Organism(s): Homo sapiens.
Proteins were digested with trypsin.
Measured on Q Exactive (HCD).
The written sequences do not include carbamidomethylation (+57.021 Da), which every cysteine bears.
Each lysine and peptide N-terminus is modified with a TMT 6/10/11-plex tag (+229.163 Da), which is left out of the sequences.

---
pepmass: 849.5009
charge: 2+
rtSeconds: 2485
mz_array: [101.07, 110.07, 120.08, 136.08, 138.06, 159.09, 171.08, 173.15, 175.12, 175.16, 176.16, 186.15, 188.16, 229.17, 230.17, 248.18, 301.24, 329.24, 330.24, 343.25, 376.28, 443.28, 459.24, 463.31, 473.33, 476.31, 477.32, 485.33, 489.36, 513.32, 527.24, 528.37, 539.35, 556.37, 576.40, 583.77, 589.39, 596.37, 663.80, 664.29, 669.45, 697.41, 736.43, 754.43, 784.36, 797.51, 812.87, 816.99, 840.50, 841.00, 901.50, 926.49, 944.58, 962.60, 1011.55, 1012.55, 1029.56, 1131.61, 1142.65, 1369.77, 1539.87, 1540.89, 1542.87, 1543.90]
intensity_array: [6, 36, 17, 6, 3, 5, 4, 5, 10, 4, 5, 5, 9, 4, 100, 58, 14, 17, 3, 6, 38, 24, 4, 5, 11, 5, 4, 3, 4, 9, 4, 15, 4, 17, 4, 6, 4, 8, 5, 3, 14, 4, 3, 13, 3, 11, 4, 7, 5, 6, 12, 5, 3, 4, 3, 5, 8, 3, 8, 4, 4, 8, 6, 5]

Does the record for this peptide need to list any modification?
No, there is none to report.

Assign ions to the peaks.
{"376.28": "y1", "539.35": "y2", "596.37": "y3", "697.41": "y4", "754.43": "y5", "901.50": "y6", "1029.56": "y7", "1142.65": "y8", "1369.77": "y10", "329.24": "b1", "443.28": "b2", "556.37": "b3", "669.45": "b4", "797.51": "b5", "944.58": "b6", "736.43": "y5-H2O", "1011.55": "y7-H2O", "301.24": "a1", "528.37": "a3", "840.50": "parent-H2O++", "841.00": "parent-NH3++", "101.07": "immonium Q", "120.08": "immonium F", "136.08": "immonium Y", "230.17": "whole tag"}

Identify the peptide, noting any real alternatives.
VNIIQFGTGYK, fairly confident, 90%

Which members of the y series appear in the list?
y1, y2, y3, y4, y5, y6, y7, y8 and y10.

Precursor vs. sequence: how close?
The computed m/z is 849.5032; the error is therefore -2.7 ppm.

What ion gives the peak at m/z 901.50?
Peak at m/z 901.50, assigned y6: the last 6 residues (FGTGYK), charge 1+.